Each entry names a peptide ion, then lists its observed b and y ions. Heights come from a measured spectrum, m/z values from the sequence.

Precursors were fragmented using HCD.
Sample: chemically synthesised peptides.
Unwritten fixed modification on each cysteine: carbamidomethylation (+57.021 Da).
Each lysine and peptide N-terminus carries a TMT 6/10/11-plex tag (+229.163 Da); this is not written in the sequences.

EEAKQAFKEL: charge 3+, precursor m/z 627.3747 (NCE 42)
```
132.1019(2.1) "y1+"
359.2128(100.0) "b1+"
458.7788(44.7) "b4++"
488.2554(100.0) "b2+"
522.8081(55.3) "b5++"
558.3267(74.5) "b6++"
559.2925(38.3) "b3+"
618.4024(57.5) "y3+"
631.8609(40.4) "b7++"
661.4158(14.9) "y7++"
696.9344(29.8) "y8++"
761.4557(36.2) "y9++"
765.4708(44.7) "y4+"
836.5079(48.9) "y5+"
916.5504(10.6) "b4+"
964.5665(27.7) "y6+"
1044.6090(10.6) "b5+"
1115.6461(10.6) "b6+"
1262.7145(6.4) "b7+"
```

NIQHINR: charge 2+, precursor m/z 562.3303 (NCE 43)
```
175.1190(42.0) "y1+"
289.1619(11.0) "y2+"
344.2131(37.0) "b1+"
361.7110(27.0) "b4++"
402.2459(7.0) "y3+"
457.2972(32.0) "b2+"
539.3049(16.0) "y4+"
585.3558(100.0) "b3+"
667.3634(9.0) "y5+"
722.4147(31.0) "b4+"
780.4475(11.0) "y6+"
835.4988(4.0) "b5+"
949.5417(11.0) "b6+"
```

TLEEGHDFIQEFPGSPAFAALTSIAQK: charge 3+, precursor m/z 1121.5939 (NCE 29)
```
376.2757(20.0) "y1+"
444.3019(2.0) "b2+"
448.7374(4.0) "b6++"
504.3343(18.0) "y2+"
506.2509(34.0) "b7++"
573.3445(6.0) "b3+"
575.3714(36.0) "y3+"
579.7851(39.0) "b8++"
636.3271(24.0) "b9++"
688.4555(15.0) "y4+"
700.3564(43.0) "b10++"
702.3871(7.0) "b4+"
723.9295(5.0) "y12++"
759.4086(4.0) "b5+"
764.8777(100.0) "b11++"
775.4875(24.0) "y5+"
838.4119(49.0) "b12++"
844.4827(27.0) "y15++"
876.5352(39.0) "y6+"
886.9383(4.0) "b13++"
896.4675(9.0) "b6+"
915.4490(7.0) "b14++"
918.0168(8.0) "y16++"
958.9650(11.0) "b15++"
989.6193(25.0) "y7+"
1011.4944(18.0) "b7+"
1043.0100(10.0) "b17++"
1060.6564(27.0) "y8+"
1131.6935(23.0) "y9+"
1152.0627(8.0) "b19++"
1158.5629(14.0) "b8+"
1187.5813(8.0) "b20++"
1244.1233(4.0) "b21++"
1271.6470(25.0) "b9+"
1278.7620(14.0) "y10+"
1294.6472(2.0) "b22++"
1349.7991(3.0) "y11+"
1399.7056(9.0) "b10+"
1446.8518(47.0) "y12+"
1528.7480(17.0) "b11+"
1533.8838(4.0) "y13+"
1590.9053(7.0) "y14+"
1675.8165(28.0) "b12+"
1687.9580(38.0) "y15+"
1835.0265(3.0) "y16+"
1916.9227(3.0) "b15+"
```

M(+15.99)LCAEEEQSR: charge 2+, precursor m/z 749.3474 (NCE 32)
```
175.1190(75.0) "y1+"
262.1510(20.0) "y2+"
377.2056(66.0) "b1+"
390.2096(73.0) "y3+"
490.2897(32.0) "b2+"
519.2521(88.0) "y4+"
648.2947(81.0) "y5+"
650.3203(22.0) "b3+"
721.3574(17.0) "b4+"
777.3373(17.0) "y6+"
848.3745(44.0) "y7+"
850.4000(55.0) "b5+"
979.4426(44.0) "b6+"
1008.4051(73.0) "y8+"
1108.4852(26.0) "b7+"
1121.4891(100.0) "y9+"
1236.5438(13.0) "b8+"
1323.5758(11.0) "b9+"
```

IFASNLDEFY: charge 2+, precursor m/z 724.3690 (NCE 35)
```
182.0812(24.0) "y1+"
329.1496(29.0) "y2+"
343.2543(30.0) "b1+"
490.3227(39.0) "b2+"
561.3598(55.0) "b3+"
648.3918(29.0) "b4+"
762.4348(100.0) "b5+"
875.5188(22.0) "b6+"
990.5458(53.0) "b7+"
1119.5884(40.0) "b8+"
```

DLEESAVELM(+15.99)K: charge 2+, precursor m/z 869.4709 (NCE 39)
```
345.1971(100.0) "b1+"
376.2757(50.0) "y1+"
458.2812(30.0) "b2+"
523.3112(4.0) "y2+"
587.3238(52.0) "b3+"
636.3952(4.0) "y3+"
716.3664(38.0) "b4+"
765.4378(3.0) "y4+"
803.3984(41.0) "b5+"
874.4355(46.0) "b6+"
973.5040(36.0) "b7+"
1022.5754(1.0) "y7+"
1102.5465(38.0) "b8+"
1215.6306(10.0) "b9+"
```

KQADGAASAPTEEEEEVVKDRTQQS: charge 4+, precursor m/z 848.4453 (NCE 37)
```
234.1084(1.7) "y2+"
294.2177(5.0) "b1++"
358.2470(11.7) "b2++"
393.7655(10.0) "b3++"
451.2790(100.0) "b4++"
479.7897(20.0) "b5++"
515.3083(38.3) "b6++"
546.3040(3.3) "y7++"
550.8268(40.0) "b7++"
587.4281(3.3) "b1+"
594.3429(58.3) "b8++"
595.8382(5.0) "y8++"
619.3158(26.7) "y5+"
629.8615(61.7) "b9++"
645.3724(11.7) "y9++"
678.3878(1.7) "b10++"
709.8937(8.3) "y10++"
711.6885(5.0) "y16+++"
728.9116(8.3) "b11++"
734.3428(8.3) "y6+"
774.4150(11.7) "y11++"
793.4329(11.7) "b12++"
838.9363(8.3) "y12++"
857.9542(8.3) "b13++"
901.5507(6.7) "b4+"
903.4576(8.3) "y13++"
922.4755(5.0) "b14++"
924.8217(3.3) "b20+++"
958.5722(1.7) "b5+"
967.9789(5.0) "y14++"
986.9968(3.3) "b15++"
1018.5027(6.7) "y15++"
1029.6094(5.0) "b6+"
1051.5182(5.0) "b16++"
1067.0291(31.7) "y16++"
1091.6007(5.0) "y7+"
1100.6465(5.0) "b7+"
1101.0524(1.7) "b17++"
1102.5476(8.3) "y17++"
1146.0636(8.3) "y18++"
1181.5822(5.0) "y19++"
1187.6785(6.7) "b8+"
1190.6691(6.7) "y8+"
1245.6115(8.3) "y21++"
1258.7156(6.7) "b9+"
1289.7374(3.3) "y9+"
1303.1250(1.7) "y22++"
1418.7800(1.7) "y10+"
```

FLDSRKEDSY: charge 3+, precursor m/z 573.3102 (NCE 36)
```
182.0812(4.0) "y1+"
269.1132(2.0) "y2+"
377.2386(9.0) "b1+"
490.3227(8.0) "b2+"
557.2905(100.0) "y7++"
605.3496(83.0) "b3+"
614.8040(1.0) "y8++"
671.3460(2.0) "y9++"
692.3817(2.0) "b4+"
870.4406(3.0) "y5+"
```